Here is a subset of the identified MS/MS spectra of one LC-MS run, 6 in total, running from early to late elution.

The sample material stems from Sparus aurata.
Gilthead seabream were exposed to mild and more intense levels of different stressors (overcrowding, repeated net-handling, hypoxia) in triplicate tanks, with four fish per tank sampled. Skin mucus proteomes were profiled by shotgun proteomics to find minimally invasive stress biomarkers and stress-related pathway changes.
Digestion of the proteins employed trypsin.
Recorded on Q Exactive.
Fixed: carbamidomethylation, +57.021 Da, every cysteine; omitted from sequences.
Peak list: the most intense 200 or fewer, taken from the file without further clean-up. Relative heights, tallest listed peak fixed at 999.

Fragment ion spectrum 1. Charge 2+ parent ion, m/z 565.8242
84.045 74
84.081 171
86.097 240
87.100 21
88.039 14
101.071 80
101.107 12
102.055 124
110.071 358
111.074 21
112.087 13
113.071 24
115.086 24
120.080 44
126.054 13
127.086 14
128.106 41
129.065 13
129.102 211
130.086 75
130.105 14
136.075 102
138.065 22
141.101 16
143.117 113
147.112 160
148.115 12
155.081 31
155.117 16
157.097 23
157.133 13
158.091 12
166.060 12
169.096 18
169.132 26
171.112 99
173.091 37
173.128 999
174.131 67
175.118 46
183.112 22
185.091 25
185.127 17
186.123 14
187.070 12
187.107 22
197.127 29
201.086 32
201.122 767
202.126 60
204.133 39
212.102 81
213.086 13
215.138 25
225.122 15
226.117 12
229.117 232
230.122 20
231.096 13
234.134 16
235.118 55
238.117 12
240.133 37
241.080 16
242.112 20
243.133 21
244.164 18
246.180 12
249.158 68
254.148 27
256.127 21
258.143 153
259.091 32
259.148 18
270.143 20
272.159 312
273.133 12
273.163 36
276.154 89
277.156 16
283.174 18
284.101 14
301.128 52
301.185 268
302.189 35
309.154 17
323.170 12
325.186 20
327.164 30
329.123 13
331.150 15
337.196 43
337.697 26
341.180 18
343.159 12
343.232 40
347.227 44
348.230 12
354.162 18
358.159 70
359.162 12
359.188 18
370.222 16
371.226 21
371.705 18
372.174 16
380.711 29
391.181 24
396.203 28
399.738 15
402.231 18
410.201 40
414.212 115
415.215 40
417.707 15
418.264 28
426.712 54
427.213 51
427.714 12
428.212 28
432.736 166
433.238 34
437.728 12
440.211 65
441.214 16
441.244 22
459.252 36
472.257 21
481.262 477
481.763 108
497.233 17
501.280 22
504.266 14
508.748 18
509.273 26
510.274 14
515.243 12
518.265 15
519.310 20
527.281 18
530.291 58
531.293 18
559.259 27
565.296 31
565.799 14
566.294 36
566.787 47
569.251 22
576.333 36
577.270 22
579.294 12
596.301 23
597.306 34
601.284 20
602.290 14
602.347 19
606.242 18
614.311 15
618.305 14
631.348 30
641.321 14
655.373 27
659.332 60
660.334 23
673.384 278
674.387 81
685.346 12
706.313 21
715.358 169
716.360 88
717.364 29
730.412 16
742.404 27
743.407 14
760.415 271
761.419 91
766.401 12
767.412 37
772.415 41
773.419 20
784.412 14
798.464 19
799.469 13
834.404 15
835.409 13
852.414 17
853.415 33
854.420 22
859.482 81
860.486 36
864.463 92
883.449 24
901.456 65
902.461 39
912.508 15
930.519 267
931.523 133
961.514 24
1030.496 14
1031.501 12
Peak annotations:
84.08  immonium K-NH3
101.11  immonium K
129.10  y(1)-H2O
130.09  y(1)-NH3
130.11  y(1)-H2O M+1
147.11  y(1)
148.12  y(1) M+1
173.13  a(2)
174.13  a(2) M+1
183.11  b(2)-H2O
201.12  b(2)
202.13  b(2) M+1
238.12  int(PGT-H2O)
240.13  int(AVS-H2O)
242.11  int(SPG)
244.16  a(3)
246.18  y(2)
254.15  b(3)-H2O
256.13  int(PGT)
258.14  int(AVS)
259.15  int(AVS) M+1
272.16  b(3)
273.16  b(3) M+1
327.16  int(PGTA)
337.20  y(7)++
337.70  y(7)++ M+1
341.18  int(VSPG)
343.16  int(SPGT)
343.23  a(4)
347.23  y(3)
348.23  y(3) M+1
371.23  b(4)
371.71  y(8)-H2O++
380.71  y(8)++
418.26  y(4)
428.21  int(PGTAT)
519.31  y(5)
527.28  int(PGTATV)
576.33  y(6)
655.37  y(7)-H2O
673.38  y(7)
674.39  y(7) M+1
742.40  y(8)-H2O
743.41  y(8)-H2O M+1
760.42  y(8)
761.42  y(8) M+1
766.40  b(9)-H2O
784.41  b(9)
859.48  y(9)
860.49  y(9) M+1
912.51  y(10)-H2O
930.52  y(10)
931.52  y(10) M+1
Putative IDs:
* TVAVSPGTATVK	high
Error: -0.4 ppm
Matched intensity: 45%
From protein: Host cell factor 1 (hcfc1a, A0A671W569)
Another precursor seems to contribute: VEELEAGTPGK/2 at m/z 565.29, with y(2) 204.13, b(2) 229.12, y(3) 301.19, b(3) 358.16, y(4) 402.23, y(5) 459.25, y(6) 530.29, y(7) 659.33, y(8) 772.42, y(9) 901.46, y(10) 1030.50

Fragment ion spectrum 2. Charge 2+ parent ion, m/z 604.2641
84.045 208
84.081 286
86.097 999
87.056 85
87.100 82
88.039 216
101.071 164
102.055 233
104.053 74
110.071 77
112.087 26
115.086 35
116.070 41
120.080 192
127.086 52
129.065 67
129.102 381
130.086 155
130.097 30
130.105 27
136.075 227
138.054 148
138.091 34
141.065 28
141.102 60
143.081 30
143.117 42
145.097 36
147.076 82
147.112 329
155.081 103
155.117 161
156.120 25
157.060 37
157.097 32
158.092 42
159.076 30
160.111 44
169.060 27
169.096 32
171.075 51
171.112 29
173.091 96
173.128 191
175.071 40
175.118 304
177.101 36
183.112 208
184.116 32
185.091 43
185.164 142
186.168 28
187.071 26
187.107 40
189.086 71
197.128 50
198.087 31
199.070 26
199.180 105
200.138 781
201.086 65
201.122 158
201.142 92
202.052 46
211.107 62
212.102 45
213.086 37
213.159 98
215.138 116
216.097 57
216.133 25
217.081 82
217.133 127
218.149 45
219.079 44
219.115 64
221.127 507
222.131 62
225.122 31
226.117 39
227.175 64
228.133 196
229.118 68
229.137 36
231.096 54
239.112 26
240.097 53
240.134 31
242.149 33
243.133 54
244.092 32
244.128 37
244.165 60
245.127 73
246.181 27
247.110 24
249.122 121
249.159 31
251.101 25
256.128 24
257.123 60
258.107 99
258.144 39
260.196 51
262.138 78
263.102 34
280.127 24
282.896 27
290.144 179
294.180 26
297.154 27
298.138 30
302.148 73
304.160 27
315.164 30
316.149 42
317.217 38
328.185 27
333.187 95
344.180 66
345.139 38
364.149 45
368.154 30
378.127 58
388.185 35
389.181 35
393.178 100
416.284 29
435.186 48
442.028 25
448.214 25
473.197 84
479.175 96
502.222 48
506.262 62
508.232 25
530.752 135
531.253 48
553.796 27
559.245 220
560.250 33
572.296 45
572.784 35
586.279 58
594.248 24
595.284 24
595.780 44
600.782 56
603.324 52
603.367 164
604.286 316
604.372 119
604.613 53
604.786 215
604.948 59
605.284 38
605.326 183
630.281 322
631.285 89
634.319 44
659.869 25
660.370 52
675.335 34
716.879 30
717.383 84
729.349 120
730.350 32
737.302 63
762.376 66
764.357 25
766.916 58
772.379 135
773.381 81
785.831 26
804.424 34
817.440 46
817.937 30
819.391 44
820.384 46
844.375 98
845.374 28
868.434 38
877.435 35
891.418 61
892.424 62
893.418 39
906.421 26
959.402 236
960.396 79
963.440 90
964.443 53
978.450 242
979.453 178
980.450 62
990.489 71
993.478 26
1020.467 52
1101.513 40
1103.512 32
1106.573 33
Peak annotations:
88.04  immonium D
112.09  immonium R-NH3
120.08  immonium F
158.09  y(1)-NH3
175.12  y(1)
221.13  a(2)
222.13  a(2) M+1
249.12  b(2)
280.13  y(5)++
290.14  y(2)
364.15  b(3)
479.18  b(4)
502.22  y(4)
559.25  y(5)
560.25  y(5) M+1
630.28  y(6)
631.29  y(6) M+1
729.35  y(7)
730.35  y(7) M+1
844.38  y(8)
845.37  y(8) M+1
959.40  y(9)
Putative IDs:
* TFDDVAGPDDR	high
Error: -1.4 ppm
Matched intensity: 18%
From protein: Calpain 12 (capn12, A0A671VZW4)
Another precursor seems to contribute: NLSEQQIMDK/2 at m/z 603.29, with y(1) 147.11, b(2) 228.13, y(2) 262.14, b(3) 315.16, y(3) 393.18, y(4) 506.26, y(5) 634.32, y(6) 762.38, y(7) 891.42, y(8) 978.45

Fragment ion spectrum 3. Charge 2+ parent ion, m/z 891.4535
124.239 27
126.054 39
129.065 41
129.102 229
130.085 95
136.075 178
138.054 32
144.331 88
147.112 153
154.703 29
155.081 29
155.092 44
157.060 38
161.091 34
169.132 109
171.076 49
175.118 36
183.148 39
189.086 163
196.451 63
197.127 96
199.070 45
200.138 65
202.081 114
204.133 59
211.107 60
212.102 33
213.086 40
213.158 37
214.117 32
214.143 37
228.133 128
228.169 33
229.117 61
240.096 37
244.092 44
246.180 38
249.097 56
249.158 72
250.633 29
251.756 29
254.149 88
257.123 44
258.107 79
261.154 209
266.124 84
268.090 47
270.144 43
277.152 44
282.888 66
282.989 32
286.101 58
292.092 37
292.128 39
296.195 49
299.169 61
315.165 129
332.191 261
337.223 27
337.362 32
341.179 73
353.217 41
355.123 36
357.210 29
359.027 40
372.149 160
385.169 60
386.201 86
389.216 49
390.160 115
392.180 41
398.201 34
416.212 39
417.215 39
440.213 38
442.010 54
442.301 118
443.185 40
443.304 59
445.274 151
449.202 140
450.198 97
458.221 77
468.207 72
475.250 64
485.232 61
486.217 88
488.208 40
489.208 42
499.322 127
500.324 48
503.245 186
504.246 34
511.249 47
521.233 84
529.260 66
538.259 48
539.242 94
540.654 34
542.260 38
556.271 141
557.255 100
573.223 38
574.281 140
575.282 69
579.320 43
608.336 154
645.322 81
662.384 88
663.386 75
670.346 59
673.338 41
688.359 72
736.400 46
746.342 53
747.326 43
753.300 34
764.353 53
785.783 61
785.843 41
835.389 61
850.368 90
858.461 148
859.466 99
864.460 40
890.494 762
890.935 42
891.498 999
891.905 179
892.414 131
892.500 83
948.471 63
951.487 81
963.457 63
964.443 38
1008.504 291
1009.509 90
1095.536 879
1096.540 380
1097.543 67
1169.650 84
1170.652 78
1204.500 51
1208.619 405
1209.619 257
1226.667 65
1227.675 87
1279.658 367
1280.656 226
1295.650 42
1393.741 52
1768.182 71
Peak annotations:
129.07  int(AG)
129.10  y(1)-H2O
130.09  y(1)-NH3
136.08  immonium Y
147.11  y(1)
161.09  a(2)
171.08  b(2)-H2O
189.09  b(2)
200.14  int(NL-CO)
202.08  int(SN)
204.13  y(2)
228.13  int(NL)
249.16  int(YL-CO)
257.12  int(QQ)
258.11  b(3)-H2O
261.15  y(3)
277.15  int(YL)
292.13  int(QY)
299.17  int(NLA)
315.17  y(4)-NH3
332.19  y(4)
372.15  b(4)-H2O
386.20  int(SNLA)
390.16  b(4)
416.21  int(TSNL)
445.27  y(5)
475.25  a(5)
485.23  b(5)-H2O
486.22  b(5)-NH3
503.25  b(5)
504.25  b(5) M+1
556.27  b(6)-H2O
557.26  b(6)-NH3
574.28  b(6)
575.28  b(6) M+1
608.34  y(6)
688.36  y(14)-NH3++
736.40  y(7)
864.46  y(8)
951.49  y(9)
1008.50  y(10)
1009.51  y(10) M+1
1095.54  y(11)
1096.54  y(11) M+1
1097.54  y(11) M+2
1208.62  y(12)
1209.62  y(12) M+1
1279.66  y(13)
1280.66  y(13) M+1
Putative IDs:
* STSNLAISGSQQYLAGGK	high
Error: -1.7 ppm
Matched intensity: 48%
From protein: Extended synaptotagmin 2 (ESYT2, A0A671Z2Z0)

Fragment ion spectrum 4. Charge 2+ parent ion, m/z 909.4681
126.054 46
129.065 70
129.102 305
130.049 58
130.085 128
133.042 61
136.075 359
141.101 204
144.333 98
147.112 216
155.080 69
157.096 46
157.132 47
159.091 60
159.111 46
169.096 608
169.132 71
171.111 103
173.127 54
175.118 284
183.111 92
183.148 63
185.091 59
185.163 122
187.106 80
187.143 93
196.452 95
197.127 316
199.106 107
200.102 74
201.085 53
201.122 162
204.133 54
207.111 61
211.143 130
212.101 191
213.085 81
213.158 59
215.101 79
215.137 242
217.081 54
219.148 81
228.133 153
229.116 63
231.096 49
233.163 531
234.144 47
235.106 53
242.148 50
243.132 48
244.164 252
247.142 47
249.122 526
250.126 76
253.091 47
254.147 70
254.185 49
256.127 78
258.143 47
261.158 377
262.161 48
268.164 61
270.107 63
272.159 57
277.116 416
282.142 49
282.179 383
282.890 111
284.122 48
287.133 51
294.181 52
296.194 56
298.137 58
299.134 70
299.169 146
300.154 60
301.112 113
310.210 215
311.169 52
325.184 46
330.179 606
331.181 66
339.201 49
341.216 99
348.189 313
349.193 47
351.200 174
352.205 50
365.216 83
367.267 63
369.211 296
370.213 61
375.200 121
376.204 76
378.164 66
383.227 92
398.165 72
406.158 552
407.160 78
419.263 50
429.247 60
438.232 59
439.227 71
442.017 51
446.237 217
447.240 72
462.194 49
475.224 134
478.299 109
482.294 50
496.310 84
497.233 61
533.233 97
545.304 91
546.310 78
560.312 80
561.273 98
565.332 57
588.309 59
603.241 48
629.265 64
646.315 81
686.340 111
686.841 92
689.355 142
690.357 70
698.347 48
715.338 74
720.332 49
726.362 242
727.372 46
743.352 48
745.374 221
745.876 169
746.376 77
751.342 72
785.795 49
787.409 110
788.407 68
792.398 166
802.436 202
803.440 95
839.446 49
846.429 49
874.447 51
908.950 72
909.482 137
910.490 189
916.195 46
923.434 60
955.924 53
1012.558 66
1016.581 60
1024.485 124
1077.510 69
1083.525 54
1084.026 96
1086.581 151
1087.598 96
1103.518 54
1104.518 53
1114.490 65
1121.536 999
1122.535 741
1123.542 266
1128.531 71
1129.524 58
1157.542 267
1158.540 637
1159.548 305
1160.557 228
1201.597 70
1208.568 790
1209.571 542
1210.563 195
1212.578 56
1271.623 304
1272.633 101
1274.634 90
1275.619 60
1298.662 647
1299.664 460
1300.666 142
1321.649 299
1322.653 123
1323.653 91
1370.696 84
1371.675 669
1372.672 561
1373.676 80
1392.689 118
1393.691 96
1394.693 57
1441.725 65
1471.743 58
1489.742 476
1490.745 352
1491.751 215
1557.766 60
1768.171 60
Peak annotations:
129.10  y(1)-H2O
130.09  y(1)-NH3
136.08  immonium Y
147.11  y(1)
233.16  a(2)
234.14  y(2)
261.16  b(2)
262.16  b(2) M+1
330.18  b(3)-H2O
331.18  b(3)-H2O M+1
348.19  b(3)
349.19  b(3) M+1
429.25  b(4)-H2O
686.34  y(12)++
686.84  y(12)++ M+1
726.36  y(6)
727.37  y(6) M+1
839.45  y(7)
1371.68  y(12)
1372.67  y(12) M+1
1373.68  y(12) M+2
1557.77  y(14)
Putative IDs:
* FISVPNSYAISLYESK	fairly high
Error: -1.7 ppm
Matched intensity: 17%
From protein: Niban apoptosis regulator 2a (NIBAN2, A0A671YY42)
Another precursor seems to contribute: ITLPALSPTMTMGTVQR/2 at m/z 908.99, with y(1) 175.12, b(2) 215.14, b(5) 496.31, y(5) 560.31, y(7) 792.40, y(8) 923.43, y(9) 1024.49, y(10) 1121.54, y(11) 1208.57, y(12) 1321.65, y(13) 1392.69, y(14) 1489.74

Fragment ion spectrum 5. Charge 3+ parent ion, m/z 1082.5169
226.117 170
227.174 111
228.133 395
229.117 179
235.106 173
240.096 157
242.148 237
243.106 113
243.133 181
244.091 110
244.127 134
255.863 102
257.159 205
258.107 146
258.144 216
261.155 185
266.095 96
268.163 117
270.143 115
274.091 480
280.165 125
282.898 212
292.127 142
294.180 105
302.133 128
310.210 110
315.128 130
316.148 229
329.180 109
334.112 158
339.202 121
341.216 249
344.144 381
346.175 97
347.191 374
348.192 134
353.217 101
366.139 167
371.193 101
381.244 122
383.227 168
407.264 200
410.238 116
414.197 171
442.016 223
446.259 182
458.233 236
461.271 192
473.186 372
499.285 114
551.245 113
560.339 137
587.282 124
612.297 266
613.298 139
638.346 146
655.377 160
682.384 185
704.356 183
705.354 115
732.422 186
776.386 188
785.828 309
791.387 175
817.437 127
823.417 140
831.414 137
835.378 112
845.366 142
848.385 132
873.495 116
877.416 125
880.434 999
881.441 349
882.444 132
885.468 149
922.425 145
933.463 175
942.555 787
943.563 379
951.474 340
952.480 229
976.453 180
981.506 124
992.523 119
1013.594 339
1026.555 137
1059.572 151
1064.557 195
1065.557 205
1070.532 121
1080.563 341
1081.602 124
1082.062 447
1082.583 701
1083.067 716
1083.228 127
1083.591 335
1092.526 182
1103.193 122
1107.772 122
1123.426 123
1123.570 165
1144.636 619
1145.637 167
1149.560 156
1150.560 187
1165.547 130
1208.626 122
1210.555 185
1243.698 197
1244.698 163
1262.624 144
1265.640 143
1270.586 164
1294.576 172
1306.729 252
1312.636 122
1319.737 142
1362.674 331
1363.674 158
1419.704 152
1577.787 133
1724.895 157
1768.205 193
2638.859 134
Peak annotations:
244.13  y(2)-NH3
261.16  y(2)
414.20  b(5)
461.27  y(4)
560.34  y(5)
732.42  y(7)
942.56  y(9)
943.56  y(9) M+1
1013.59  y(10)
1144.64  y(11)
1145.64  y(11) M+1
1243.70  y(12)
1244.70  y(12) M+1
Putative IDs:
* AGGVEFGYVGFGGGMGGGMANEVMAPITAVTVNK	fairly high
Error: -2.0 ppm
Matched intensity: 14%
From protein: Keratin, type II cytoskeletal 8-like (LOC115583920, A0A671XHD7)

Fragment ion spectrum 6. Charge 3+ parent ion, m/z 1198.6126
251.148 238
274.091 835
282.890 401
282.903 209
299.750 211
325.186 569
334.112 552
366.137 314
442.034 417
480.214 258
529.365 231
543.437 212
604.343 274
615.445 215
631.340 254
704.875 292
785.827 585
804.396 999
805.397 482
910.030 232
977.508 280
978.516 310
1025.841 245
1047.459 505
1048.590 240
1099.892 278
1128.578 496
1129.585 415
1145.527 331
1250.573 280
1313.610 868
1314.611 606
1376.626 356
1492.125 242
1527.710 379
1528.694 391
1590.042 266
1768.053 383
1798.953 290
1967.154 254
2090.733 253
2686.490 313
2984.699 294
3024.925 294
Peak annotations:
251.15  b(2)
325.19  int(PNL)
480.21  b(4)
804.40  b(7)
805.40  b(7) M+1
977.51  b(18)++
1128.58  b(10)
1129.59  b(10) M+1
1145.53  y(10)
1313.61  y(12)
1314.61  y(12) M+1
1527.71  y(14)
Putative IDs:
* HLNDPNLPINPLSMLLNGIVDPAVMGGFTNYEK	fairly high
Error: +2.8 ppm
Matched intensity: 36%
From protein: Dedicator of cytokinesis 1 (DOCK1, A0A671YNW3)